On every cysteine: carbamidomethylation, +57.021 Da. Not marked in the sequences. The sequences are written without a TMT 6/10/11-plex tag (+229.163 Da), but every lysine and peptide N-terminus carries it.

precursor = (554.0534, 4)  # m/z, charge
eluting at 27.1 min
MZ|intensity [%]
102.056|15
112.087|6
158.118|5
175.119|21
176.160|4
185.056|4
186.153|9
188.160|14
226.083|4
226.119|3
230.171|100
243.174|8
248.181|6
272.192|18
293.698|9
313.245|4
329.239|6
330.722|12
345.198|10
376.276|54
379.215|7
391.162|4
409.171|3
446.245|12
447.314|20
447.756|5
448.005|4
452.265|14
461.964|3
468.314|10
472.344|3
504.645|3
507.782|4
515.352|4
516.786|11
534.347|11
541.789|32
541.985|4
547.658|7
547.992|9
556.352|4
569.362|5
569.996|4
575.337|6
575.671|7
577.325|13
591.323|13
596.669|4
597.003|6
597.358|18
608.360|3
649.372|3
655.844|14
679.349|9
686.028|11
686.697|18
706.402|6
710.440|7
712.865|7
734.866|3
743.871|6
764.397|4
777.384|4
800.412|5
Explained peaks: 175.119 [y_1 +R], 330.722 [y_3^2+ +QK], 452.265 [y_5^2+ +NE], 516.786 [y_6^2+ +E], 679.349 [y_9^2+ +N(-17.03)EV], 743.871 [y_10^2+ +E], 800.412 [y_11^2+ +L], 329.239 [b_1 +V], 243.174 [b_2^2+ +R], 541.789 [b_7^2+], 591.323 [b_8^2+ +V], 655.844 [b_9^2+ +E], 712.865 [b_10^2+ +N], 777.384 [b_11^2+ +E], 515.352 [y_2-NH3], 507.782 [y_6-H2O^2+], 734.866 [y_10-H2O^2+], 468.314 [b_2-NH3], 597.358 [b_3-NH3], 710.440 [b_4-NH3], 102.056 [imm(E)], 112.087 [imm(R-NH3)], 230.171 [cleaved tag]
Top candidate: VRELEN(-17.03)EVENEQKR (0.70)

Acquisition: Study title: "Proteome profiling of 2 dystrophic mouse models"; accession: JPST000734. Species: Mus musculus. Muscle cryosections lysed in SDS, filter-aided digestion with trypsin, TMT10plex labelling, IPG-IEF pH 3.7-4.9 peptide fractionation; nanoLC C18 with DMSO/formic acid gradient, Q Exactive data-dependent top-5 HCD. Experimental condition: strain: C57BL/6 background; material: tibialis anterior muscle; health: mixed: healthy and Duchenne muscular dystrophy models; time: 16 weeks of age; multiplexed genotypes: wild type, mdx, mdx52 (3 mice each); fraction: IEF fraction 67. The digestion used trypsin. Spectra were recorded on Q Exactive using HCD fragmentation.